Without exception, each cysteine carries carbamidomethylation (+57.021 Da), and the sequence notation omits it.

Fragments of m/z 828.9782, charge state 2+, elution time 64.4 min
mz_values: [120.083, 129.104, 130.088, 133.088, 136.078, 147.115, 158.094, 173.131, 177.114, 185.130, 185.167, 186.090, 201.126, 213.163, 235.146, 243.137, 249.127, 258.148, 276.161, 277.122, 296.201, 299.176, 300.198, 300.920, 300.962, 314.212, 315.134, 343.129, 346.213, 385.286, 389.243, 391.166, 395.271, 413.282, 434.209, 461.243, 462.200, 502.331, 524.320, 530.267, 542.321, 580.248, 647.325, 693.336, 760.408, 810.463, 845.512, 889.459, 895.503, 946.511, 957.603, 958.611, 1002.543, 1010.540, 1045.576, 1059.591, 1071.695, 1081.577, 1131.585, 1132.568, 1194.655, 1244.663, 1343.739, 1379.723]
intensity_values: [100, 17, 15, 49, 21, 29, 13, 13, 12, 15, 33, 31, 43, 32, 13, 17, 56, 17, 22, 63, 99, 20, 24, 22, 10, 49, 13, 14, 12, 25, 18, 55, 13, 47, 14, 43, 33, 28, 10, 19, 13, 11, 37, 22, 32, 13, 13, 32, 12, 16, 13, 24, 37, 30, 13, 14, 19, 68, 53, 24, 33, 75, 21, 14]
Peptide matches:
#1 ISLVIELELWDAQK (confident, 99%)
Elemental formula: C77H125N17O23; Error: +17.1 ppm; Explained intensity: 41%; Cleavages seen: 11 of 13; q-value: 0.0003; Source protein: HPr kinase/phosphorylase (hprK, A0A2X0QPX5); Location: 228-241; Species: Brochothrix thermosphacta; Order not shown by the fragments: I1-S2, A12-Q13
Fragment matches:
| m/z | ion |
|---|---|
| 147.115 | y1 |
| 346.213 | y3 |
| 461.243 | y4 |
| 647.325 | y5 |
| 760.408 | y6 |
| 889.459 | y7 |
| 1002.543 | y8 |
| 1131.585 | y9 |
| 1244.663 | y10 |
| 1343.739 | y11 |
| 201.126 | b2 |
| 314.212 | b3 |
| 413.282 | b4 |
| 129.104 | y1-H2O |
| 130.088 | y1-NH3 |
| 258.148 | y2-NH3 |
| 296.201 | b3-H2O |
| 395.271 | b4-H2O |
| 173.131 | a2 |
| 385.286 | a4 |
| 300.198 | int. SLV |
| 315.134 | int. DAQ |
Probably co-isolated: FENALADMYVLIEK (2+, m/z 828.43): y2 276.161, b2 277.122, y3 389.243, b3 391.166, y4 502.331, y7 895.503, y8 1010.540, y9 1081.577, y10 1194.655

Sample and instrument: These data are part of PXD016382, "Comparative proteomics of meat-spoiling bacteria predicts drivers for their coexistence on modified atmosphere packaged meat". Experimental condition: material: bacterial cells; medium: meat simulation medium; time: exponential growth phase. Digestion enzyme: trypsin. These are HCD spectra acquired on Q Exactive HF-X.